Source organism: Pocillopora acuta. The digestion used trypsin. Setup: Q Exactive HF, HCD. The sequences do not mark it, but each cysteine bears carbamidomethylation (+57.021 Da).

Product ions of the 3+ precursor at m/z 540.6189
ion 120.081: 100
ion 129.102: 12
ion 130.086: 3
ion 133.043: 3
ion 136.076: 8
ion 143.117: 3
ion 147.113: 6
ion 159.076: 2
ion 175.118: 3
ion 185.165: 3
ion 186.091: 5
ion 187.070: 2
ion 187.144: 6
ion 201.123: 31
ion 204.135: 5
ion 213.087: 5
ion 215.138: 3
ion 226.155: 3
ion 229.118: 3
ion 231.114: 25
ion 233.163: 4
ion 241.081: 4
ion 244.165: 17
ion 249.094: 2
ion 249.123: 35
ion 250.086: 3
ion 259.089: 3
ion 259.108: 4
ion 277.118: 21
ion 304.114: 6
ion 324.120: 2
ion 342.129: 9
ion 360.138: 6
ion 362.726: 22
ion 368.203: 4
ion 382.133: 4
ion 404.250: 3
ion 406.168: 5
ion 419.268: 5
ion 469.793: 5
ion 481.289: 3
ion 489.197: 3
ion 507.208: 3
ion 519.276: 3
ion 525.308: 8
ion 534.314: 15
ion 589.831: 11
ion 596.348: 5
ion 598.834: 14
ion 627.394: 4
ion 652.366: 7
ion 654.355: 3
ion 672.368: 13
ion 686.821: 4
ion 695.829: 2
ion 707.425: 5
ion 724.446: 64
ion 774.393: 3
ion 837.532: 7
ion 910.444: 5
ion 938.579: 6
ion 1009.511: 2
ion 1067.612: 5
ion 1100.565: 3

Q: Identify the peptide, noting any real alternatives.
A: EFFEETLPNRLPK (99%)

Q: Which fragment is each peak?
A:
147.113 y1
244.165 y2
627.394 y5
724.446 y6
362.726 y6++
837.532 y7
419.268 y7++
938.579 y8
469.793 y8++
1067.612 y9
534.314 y9++
598.834 y10++
672.368 y11++
277.118 b2
129.102 y1-H2O
130.086 y1-NH3
226.155 y2-H2O
707.425 y6-NH3
525.308 y9-H2O++
589.831 y10-H2O++
259.108 b2-H2O
249.123 a2
187.144 int TL-CO
215.138 int TL
342.129 int EET-H2O
360.138 int EET
368.203 int PNR
481.289 int LPNR
507.208 int FEET
120.081 imm F

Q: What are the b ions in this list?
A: b2.

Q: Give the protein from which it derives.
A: Glutathione transferase (PMEA_00020784, A0AAU9XD61, Pocillopora meandrina), residues 134 to 146.